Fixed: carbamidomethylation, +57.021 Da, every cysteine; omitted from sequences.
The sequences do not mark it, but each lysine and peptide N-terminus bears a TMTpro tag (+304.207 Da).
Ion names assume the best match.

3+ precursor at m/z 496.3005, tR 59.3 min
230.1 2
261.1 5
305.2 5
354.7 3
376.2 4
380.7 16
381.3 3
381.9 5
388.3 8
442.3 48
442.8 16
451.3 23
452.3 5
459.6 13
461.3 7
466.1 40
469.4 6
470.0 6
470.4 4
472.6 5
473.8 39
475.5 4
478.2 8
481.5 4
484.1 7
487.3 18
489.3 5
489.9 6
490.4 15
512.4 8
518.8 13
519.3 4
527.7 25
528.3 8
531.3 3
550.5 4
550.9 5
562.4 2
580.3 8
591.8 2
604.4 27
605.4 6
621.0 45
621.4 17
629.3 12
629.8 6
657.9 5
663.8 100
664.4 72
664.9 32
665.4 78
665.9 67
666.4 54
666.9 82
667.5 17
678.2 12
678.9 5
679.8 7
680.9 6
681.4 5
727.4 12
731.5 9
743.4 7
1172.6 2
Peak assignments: y1 +K = 451.3, y2 +E = 580.3, y3 +F = 727.4, y4 2+ +R = 442.3, b1 +A = 376.2, b2 +L = 489.3, b3 +D = 604.4, b4 2+ +R = 380.7, b6 2+ +FE = 518.8, y2-H2O = 562.4, a2 = 461.3, p-H2O 3+ = 490.4, y1 isotope = 452.3, b3 isotope = 605.4
Sequence: ALDRFEK [0.90]
Chemical formula: C55[13C]14H113N13[15N]4O18
Monoisotopic mass: 1485.8801 Da
Mass error: -0.3 ppm
Explained intensity: 17%
From protein: Zinc carboxypeptidase (KY5_1872c, A0A291Q522)
Residues: 302-308
Organism: Streptomyces formicae
Measured neutral mass: 1485.880 Da
Residues the ladder does not order: none

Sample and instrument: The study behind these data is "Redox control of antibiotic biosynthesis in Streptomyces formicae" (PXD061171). The sample under study is from Streptomyces formicae. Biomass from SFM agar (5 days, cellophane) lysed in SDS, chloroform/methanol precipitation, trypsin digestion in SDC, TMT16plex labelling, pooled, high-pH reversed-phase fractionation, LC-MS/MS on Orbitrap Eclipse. Sample details: material: whole-cell biomass; medium: SFM agar; time: 5 days growth. Cleaved with trypsin. MS instrument: Orbitrap Eclipse | fragmentation: CID. MS2 resolution: low (0.5 m/z tolerance).